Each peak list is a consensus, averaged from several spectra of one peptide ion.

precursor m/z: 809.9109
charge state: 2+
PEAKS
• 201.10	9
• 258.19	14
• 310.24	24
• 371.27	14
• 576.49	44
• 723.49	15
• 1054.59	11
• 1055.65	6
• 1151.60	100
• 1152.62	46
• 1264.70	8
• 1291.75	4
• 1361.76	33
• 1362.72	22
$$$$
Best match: EKPLPMEAALNDYK (confidence 90%)
Modifications: none
Elemental formula: C72H115N17O23S
Calculated mass: 1617.8072 Da
Share of listed intensity explained: 93%
Protein's organism: Zea mays
Order not fixed by the main ion series: E1-K2, M6-A8, A9-D12, Y13-K14
Assigned peaks: 258.19 [b2] | 310.24 [y2] | 576.49 [y10++] | 723.49 [y6] | 1054.59 [y9] | 1055.65 [y9 iso1] | 1151.60 [y10] | 1152.62 [y10 iso1] | 1264.70 [y11] | 1291.75 [b12-H2O] | 1361.76 [y12] | 1362.72 [y12 iso1]

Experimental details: In terms of species, the sample is from Zea mays. Fragmented by HCD. Low-resolution MS/MS; allow 0.5 m/z on fragment masses.